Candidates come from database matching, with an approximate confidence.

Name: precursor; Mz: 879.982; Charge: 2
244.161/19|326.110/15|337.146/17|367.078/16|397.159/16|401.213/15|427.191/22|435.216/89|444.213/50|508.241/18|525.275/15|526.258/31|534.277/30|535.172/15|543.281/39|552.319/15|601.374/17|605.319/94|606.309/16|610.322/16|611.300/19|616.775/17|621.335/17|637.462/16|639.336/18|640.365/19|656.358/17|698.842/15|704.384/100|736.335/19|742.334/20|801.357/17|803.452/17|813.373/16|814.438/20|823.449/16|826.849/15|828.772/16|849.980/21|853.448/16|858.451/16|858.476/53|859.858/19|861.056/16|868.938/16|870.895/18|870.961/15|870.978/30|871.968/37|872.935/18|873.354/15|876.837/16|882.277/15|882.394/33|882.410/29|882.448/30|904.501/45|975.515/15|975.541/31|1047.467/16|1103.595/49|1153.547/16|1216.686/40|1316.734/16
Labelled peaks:
| m/z | ion |
|---|---|
| 704.384 | y(8) |
| 605.319 | y(7) |
| 435.216 | y(5) |
| 444.213 | b(4) |
| 1103.595 | y(12) |
| 904.501 | y(10) |
| 1216.686 | y(13) |
| 543.281 | b(5) |
| 975.541 | y(11) |
| 526.258 | b(5)-NH3 |
| 870.978 | parent-H2O^2 |
| 534.277 | y(6) |
| 427.191 | b(4)-NH3 |
| 639.336 | b(6)-NH3 |
| 656.358 | b(6) |
| 803.452 | y(9) |
| 525.275 | b(5)-H2O |
Proposed peptide: SQGK[+43.0058]VLQATVVAVGSGSK (90%)
Calculated monoisotopic mass: 1757.9636 Da; Observed mass: 1757.949 Da

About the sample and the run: The protease here was trypsin. Spectra from timsTOF Pro.